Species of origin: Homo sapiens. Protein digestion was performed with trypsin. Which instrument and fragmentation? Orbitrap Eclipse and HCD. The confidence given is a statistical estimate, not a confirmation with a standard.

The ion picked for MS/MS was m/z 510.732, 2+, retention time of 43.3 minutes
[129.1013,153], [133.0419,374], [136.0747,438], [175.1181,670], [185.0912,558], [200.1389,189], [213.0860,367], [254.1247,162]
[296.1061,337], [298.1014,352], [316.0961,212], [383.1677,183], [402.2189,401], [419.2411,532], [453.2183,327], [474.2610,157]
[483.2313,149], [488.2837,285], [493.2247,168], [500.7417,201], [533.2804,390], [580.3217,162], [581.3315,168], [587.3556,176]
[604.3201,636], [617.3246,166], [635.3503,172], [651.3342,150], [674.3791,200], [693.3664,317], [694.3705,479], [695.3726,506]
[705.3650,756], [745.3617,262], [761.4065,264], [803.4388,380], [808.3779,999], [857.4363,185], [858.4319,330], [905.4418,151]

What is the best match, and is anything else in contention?
#1 DPCTANPFR (prob. 0.99)

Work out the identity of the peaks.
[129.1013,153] unknown, [133.0419,374] unknown, [136.0747,438] unknown, [175.1181,670] y1, [185.0912,558] a2, [200.1389,189] unknown, [213.0860,367] b2, [254.1247,162] unknown
[296.1061,337] unknown, [298.1014,352] unknown, [316.0961,212] b3, [383.1677,183] unknown, [402.2189,401] y3-17, [419.2411,532] y3, [453.2183,327] y8(2+), [474.2610,157] unknown
[483.2313,149] unknown, [488.2837,285] unknown, [493.2247,168] unknown, [500.7417,201] unknown, [533.2804,390] y4, [580.3217,162] unknown, [581.3315,168] unknown, [587.3556,176] unknown
[604.3201,636] y5, [617.3246,166] unknown, [635.3503,172] unknown, [651.3342,150] unknown, [674.3791,200] unknown, [693.3664,317] unknown, [694.3705,479] unknown, [695.3726,506] unknown
[705.3650,756] y6, [745.3617,262] unknown, [761.4065,264] unknown, [803.4388,380] unknown, [808.3779,999] y7, [857.4363,185] unknown, [858.4319,330] unknown, [905.4418,151] y8